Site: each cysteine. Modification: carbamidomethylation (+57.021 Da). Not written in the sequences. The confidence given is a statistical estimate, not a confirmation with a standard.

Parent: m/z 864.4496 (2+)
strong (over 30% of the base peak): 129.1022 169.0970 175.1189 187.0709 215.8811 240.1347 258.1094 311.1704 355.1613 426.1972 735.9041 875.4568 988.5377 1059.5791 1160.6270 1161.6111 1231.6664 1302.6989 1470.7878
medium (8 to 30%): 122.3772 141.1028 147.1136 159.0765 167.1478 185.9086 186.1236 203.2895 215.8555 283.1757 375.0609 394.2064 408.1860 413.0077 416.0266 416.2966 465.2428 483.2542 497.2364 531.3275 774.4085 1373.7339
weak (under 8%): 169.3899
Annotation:
m/z 141.1028: int AP-CO
m/z 159.0765: a2
m/z 169.0970: int AP
m/z 175.1189: y1
m/z 187.0709: b2
m/z 240.1347: int AAP
m/z 258.1094: b3
m/z 311.1704: int AAPA
m/z 355.1613: b4
m/z 408.1860: b5-H2O
m/z 416.2966: y3
m/z 426.1972: b5
m/z 483.2542: int PAAATA
m/z 497.2364: b6
m/z 531.3275: y4
m/z 735.9041: y14++
m/z 774.4085: y6
m/z 875.4568: y7
m/z 988.5377: y8
m/z 1059.5791: y9
m/z 1160.6270: y10
m/z 1231.6664: y11
m/z 1302.6989: y12
m/z 1373.7339: y13
m/z 1470.7878: y14
Matches: {"DAAPAAATALTQDDLKR": "99%"}
Error: -0.2 ppm; Bonds covered: 13 of 16; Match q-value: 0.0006

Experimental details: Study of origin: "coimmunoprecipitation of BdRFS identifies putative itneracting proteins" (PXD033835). Sample from Brachypodium distachyon. Sample details: material: leaf; health: healthy; extract: co-immunoprecipitation eluate, in-gel trypsin digest. Peptides were generated by digestion with trypsin. The mass spectrometer used for acquisition was Q Exactive HF. Fragment peaks have been charge-reduced to 1+ wherever their charge could be determined.